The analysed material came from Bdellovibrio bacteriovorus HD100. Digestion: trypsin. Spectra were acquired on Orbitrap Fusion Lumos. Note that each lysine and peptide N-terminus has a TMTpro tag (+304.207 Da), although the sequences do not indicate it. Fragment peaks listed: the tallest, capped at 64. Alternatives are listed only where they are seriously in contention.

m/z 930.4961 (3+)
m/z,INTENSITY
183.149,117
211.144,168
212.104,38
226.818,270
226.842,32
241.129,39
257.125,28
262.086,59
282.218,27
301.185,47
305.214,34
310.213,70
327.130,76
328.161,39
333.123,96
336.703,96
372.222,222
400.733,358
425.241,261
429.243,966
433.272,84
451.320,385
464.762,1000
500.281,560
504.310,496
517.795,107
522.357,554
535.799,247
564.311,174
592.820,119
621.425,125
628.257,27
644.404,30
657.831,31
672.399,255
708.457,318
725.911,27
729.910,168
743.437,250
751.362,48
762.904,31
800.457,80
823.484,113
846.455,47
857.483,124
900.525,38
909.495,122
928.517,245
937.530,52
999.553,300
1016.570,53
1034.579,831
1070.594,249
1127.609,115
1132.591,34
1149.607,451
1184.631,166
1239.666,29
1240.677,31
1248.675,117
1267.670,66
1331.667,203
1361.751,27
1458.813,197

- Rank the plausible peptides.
  GAAPAAGGAAAGGM(ox)PLVDPNDSVAK (prob. 0.99)

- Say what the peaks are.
  - internal-PL-CO, 183.149
- internal-PL, 211.144
- internal-PN, 212.104
- internal-AAGG, 257.125
- internal-GGM(ox), 262.086
- whole tag, 305.214
- internal-PLV, 310.213
- internal-DPN, 327.130
- internal-AGGM(ox), 333.123
- internal-PLVD, 425.241
- b2, 433.272
- y1, 451.320
- b3, 504.310
- y7 2+, 517.795
- y2, 522.357
- y3, 621.425
- a5, 644.404
- b5, 672.399
- y4, 708.457
- y11 2+, 729.910
- b6, 743.437
- b7, 800.457
- y5, 823.484
- b8, 857.483
- a9, 900.525
- b9, 928.517
- y6, 937.530
- b10, 999.553
- y7-H2O, 1016.570
- y7, 1034.579
- b11, 1070.594
- b12, 1127.609
- y8, 1149.607
- b13, 1184.631
- y9, 1248.675
- b14-CH4SO, 1267.670
- b14, 1331.667
- y10, 1361.751
- y11, 1458.813

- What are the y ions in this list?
  y1, y2, y3, y4, y5, y6, y7, y8, y9, y10 and y11.

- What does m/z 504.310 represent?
  The ion observed at m/z 504.310 is b3. It represents the first 3 residues (GAA), charge 1+.